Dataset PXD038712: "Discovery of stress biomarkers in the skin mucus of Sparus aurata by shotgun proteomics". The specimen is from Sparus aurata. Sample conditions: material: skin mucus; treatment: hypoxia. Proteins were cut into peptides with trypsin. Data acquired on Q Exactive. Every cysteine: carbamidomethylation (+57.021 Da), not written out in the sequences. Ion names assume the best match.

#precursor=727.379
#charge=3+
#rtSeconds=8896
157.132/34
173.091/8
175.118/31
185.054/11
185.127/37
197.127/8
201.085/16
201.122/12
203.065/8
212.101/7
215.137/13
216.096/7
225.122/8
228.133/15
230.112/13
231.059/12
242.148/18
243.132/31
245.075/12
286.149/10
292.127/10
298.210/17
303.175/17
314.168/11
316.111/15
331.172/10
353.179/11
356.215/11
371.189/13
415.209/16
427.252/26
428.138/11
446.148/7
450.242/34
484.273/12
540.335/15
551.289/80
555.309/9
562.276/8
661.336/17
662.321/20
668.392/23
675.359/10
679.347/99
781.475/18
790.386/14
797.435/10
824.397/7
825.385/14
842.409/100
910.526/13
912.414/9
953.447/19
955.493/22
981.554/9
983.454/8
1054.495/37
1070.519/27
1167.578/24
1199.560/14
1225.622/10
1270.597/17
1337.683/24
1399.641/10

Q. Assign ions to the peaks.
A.
175.118  y1 +R
303.175  y2 +Q
450.242  y3 +F
551.289  y4 +T
679.347  y5 +Q
842.409  y6 +Y
955.493  y7 +L
1070.519  y8 +D
1199.560  y9 +E
1270.597  y10 +A
1399.641  y11 +E
185.127  b2 +AL
298.210  b3 +L
427.252  b4 +E
540.335  b5 +L
668.392  b6 +Q
781.475  b7 +L
981.554  b9 +EA
1225.622  b11 +ED
286.149  y2-NH3
661.336  y5-H2O
662.321  y5-NH3
331.172  y5-H2O^2+
824.397  y6-H2O
825.385  y6-NH3
157.132  a2
173.091  int EA-CO
201.085  int EA
212.101  int QT-H2O
215.137  int LE-CO
225.122  int LE-H2O
230.112  int QT
242.148  int LQ
243.132  int LE
245.075  int ED
292.127  int YQ
314.168  int LEA
316.111  int AED
353.179  int ELQ-H2O
356.215  int LLE
371.189  int ELQ
484.273  int LELQ

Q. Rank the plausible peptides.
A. ALLELQLEAEDLYQTFQR [confident]
Probably co-isolated: DDNTATGAVGLLTYDLFHMK/3 at m/z 728.02, with b2 231.059, y3 415.209, b4 446.148, y4 562.276, y5 675.359, y6 790.386, y7 953.447, y8 1054.495, y9 1167.578, y11 1337.683